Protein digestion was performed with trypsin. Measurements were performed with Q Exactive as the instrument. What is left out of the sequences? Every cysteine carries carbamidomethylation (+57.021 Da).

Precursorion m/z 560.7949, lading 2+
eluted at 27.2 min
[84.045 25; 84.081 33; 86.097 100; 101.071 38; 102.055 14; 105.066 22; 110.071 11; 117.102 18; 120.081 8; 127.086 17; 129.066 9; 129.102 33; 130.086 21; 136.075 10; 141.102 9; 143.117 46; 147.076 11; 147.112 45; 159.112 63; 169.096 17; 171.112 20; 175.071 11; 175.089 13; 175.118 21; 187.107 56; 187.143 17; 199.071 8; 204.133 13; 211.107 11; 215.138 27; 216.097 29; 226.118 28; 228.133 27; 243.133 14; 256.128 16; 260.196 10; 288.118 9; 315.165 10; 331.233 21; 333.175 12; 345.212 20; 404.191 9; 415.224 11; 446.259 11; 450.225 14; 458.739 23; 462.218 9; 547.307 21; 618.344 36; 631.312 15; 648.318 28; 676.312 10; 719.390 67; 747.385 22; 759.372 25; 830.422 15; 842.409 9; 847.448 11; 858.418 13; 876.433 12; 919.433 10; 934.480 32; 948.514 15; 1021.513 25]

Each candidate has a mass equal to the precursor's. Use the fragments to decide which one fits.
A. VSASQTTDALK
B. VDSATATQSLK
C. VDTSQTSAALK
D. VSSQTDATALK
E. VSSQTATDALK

Answer: E, VSSQTATDALK. b and y ions that find a matching peak: 8 for A, 3 for B, 4 for C, 9 for D and 11 for E.

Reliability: almost certain, 99%
Assigned peaks: L/I immonium 86.10, y7 719.39, a2 159.11, b2 187.11, y1 147.11, Q immonium 101.07, y6 618.34, K-NH3 immonium 84.08, y1-H2O 129.10, y9 934.48, int SQ 216.10, y10 1021.51, Q-NH3 immonium 84.05, y9-H2O++ 458.74, y1-NH3 130.09, y3 331.23, y5 547.31, b2-H2O 169.10, b3-H2O 256.13, y8-NH3 830.42, y8-H2O++ 415.22, int SS 175.07, y8 847.45, y4 446.26, int SS-CO 147.08, y2 260.20, int ATD 288.12